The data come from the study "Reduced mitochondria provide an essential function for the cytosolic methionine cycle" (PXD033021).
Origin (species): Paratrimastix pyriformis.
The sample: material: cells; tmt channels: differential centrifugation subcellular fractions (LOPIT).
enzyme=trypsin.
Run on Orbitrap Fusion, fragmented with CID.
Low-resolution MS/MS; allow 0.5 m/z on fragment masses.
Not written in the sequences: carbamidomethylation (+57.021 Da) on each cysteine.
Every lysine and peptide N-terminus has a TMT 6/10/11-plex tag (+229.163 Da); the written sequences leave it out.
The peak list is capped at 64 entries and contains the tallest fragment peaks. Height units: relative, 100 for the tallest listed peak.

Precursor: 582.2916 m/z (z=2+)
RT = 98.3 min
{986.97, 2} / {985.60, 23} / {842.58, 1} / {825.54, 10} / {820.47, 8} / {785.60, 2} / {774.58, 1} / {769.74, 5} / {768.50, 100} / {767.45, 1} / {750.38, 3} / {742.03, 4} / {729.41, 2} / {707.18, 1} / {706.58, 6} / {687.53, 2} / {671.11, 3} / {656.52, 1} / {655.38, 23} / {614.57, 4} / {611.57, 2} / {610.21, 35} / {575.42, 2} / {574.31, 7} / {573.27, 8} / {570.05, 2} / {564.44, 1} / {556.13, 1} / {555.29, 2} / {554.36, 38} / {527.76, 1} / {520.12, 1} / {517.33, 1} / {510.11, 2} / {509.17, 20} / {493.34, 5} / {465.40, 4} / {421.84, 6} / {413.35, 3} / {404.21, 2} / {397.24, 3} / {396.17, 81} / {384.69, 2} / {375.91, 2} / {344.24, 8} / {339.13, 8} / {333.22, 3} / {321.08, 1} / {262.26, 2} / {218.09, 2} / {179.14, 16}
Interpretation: NPITIGCC - 99%
Elemental formula: C45[13C]4H83N12[15N]O15S2
Precursor error: +0.8 ppm
Intensity explained: 83%
Bonds covered: 6 of 7
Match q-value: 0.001
Residues whose order the peaks leave open: P2-I3
Fragment matches: y1 179.14 | y2 339.13 | b1 344.24 | y3 396.17 | y3 isotope 397.24 | a2 413.35 | y4 509.17 | y4 isotope 510.11 | b3 554.36 | b3 isotope 555.29 | parent-H2O++ 573.27 | y5 610.21 | b4 655.38 | b4 isotope 656.52 | b5-H2O 750.38 | b5 768.50 | y7 820.47 | b6 825.54 | b7 985.60